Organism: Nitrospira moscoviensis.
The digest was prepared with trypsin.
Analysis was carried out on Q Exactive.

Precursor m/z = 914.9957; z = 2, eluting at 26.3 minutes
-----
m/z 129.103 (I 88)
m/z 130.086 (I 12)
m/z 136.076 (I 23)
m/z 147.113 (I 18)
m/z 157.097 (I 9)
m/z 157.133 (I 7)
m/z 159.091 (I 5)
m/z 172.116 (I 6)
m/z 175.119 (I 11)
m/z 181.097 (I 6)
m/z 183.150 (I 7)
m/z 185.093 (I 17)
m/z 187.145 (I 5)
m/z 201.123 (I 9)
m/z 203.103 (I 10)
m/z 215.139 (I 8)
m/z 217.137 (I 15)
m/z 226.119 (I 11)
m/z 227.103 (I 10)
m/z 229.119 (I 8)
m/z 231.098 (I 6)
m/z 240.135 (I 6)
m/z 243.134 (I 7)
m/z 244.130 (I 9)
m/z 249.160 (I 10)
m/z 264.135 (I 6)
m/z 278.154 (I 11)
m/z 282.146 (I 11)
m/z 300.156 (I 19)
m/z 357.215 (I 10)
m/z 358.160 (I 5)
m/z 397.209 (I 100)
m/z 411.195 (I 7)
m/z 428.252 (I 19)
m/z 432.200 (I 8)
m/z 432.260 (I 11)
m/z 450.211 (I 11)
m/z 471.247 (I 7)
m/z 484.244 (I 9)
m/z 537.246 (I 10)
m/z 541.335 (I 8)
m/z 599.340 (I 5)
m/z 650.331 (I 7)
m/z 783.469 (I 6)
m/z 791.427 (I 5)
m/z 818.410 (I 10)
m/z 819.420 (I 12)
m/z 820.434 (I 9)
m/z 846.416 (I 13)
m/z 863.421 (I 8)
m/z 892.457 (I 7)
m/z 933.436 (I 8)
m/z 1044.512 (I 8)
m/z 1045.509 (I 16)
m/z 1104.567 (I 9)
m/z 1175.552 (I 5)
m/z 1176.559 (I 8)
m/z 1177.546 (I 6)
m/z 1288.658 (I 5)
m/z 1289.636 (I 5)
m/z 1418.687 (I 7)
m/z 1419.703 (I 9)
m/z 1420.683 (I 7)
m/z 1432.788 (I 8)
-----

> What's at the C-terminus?
P, that is, proline.

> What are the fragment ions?
y2 +SP = 203.103; y3 +P = 300.156; y4 +P = 397.209; y5 +S = 484.244; y9 = 846.416; y10 +S = 933.436; y13 +EIL = 1288.658; b4 = 428.252; b5 +L = 541.335; b7 +EI = 783.469; b14 = 1432.788; y2-H2O = 185.093; y3-H2O = 282.146; a2 = 157.133; internal-PAG = 226.119; internal-LKD = 357.215; internal-DLE = 358.160; internal-PAGHS = 450.211; internal-DLEI = 471.247

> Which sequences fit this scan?
ALKDLEILSPAGHSPPSP (99%)